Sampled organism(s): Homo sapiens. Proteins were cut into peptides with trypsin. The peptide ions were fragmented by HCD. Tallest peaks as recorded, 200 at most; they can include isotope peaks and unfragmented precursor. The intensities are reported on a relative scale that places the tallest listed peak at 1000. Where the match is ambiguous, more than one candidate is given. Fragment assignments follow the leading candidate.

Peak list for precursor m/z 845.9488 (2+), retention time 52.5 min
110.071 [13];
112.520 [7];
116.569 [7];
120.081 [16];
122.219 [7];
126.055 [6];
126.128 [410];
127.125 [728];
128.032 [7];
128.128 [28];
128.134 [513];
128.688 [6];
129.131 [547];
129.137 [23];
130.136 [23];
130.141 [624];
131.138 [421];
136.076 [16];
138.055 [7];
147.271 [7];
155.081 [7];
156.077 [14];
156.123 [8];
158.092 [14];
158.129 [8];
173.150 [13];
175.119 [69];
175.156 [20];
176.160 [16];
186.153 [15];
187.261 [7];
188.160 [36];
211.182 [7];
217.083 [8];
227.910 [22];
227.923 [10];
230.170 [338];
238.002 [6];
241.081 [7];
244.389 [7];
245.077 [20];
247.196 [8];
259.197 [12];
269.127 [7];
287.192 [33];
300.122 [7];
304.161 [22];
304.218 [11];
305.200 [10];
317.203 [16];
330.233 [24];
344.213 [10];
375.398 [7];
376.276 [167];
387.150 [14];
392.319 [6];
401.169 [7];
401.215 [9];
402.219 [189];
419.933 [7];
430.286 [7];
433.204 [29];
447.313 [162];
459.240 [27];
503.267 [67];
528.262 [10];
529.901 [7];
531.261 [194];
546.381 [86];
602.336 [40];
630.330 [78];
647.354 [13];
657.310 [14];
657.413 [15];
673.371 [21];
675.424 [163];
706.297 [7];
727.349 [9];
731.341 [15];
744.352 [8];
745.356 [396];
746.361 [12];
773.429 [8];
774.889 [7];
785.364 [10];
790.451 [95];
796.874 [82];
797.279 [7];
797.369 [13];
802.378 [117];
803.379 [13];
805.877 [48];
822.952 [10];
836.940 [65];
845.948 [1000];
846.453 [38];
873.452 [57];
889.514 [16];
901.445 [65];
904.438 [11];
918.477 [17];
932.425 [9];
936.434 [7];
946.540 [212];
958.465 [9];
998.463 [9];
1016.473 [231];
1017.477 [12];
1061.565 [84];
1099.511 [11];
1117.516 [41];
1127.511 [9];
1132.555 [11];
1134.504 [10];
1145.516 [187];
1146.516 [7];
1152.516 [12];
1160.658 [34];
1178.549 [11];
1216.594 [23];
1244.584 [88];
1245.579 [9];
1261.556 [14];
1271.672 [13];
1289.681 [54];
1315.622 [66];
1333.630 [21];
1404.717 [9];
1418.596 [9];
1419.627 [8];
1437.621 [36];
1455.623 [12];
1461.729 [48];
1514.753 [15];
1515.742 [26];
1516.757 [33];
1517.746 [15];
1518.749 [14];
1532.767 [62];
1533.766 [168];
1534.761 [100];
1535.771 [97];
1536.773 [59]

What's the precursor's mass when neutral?
1689.883 Da, where the mass equals 2 times (m/z − 1.00728).

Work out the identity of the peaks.
- y1 +K[+229.1629], 376.276
- y2 +A, 447.313
- y3 +V, 546.381
- y4 +E, 675.424
- y5 +D, 790.451
- y6 +V, 889.514
- y7 +G, 946.540
- y8 +D, 1061.565
- y10 +EV, 1289.681
- y11 +D, 1404.717
- b1 +[+229.1629]-G, 287.192
- b2 +D, 402.219
- b3 +E, 531.261
- b4 +V, 630.330
- b5 +D, 745.356
- b6 +G, 802.378
- b7 +V, 901.445
- b8 +D, 1016.473
- b9 +E, 1145.516
- b10 +V, 1244.584
- b11 +A, 1315.622
- y2-NH3, 430.286
- y4-H2O, 657.413
- y5-NH3, 773.429
- y10-H2O, 1271.672
- b5-H2O, 727.349
- b8-H2O, 998.463
- b9-H2O, 1127.511
- a1, 259.197
- a3, 503.267
- a4, 602.336
- a7, 873.452
- a9, 1117.516
- a10, 1216.594
- prec-H2O++, 836.940
- prec++, 845.948
- int. DE-CO, 217.083
- int. DE, 245.077
- int. DGVD, 387.150
- int. EVDG, 401.169
- cleaved tag, 230.170
- reporter ion, 126.128
- reporter ion, 127.125
- reporter ion, 128.128
- reporter ion, 128.134
- reporter ion, 129.131
- reporter ion, 129.137
- reporter ion, 130.136
- reporter ion, 130.141
- reporter ion, 131.138
- b5 isotope, 746.361
- b6 isotope, 803.379
- prec++ isotope, 846.453
- b8 isotope, 1017.477
- b9 isotope, 1146.516
- b10 isotope, 1245.579

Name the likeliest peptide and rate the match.
[+229.1629]-GDEVDGVDEVAK[+229.1629]
Estimated confidence: almost certain

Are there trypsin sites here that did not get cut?
There are none.

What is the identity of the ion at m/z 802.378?
The peak at m/z 802.378 comes from b6, that is, the first 6 residues (GDEVDG), charge 1+.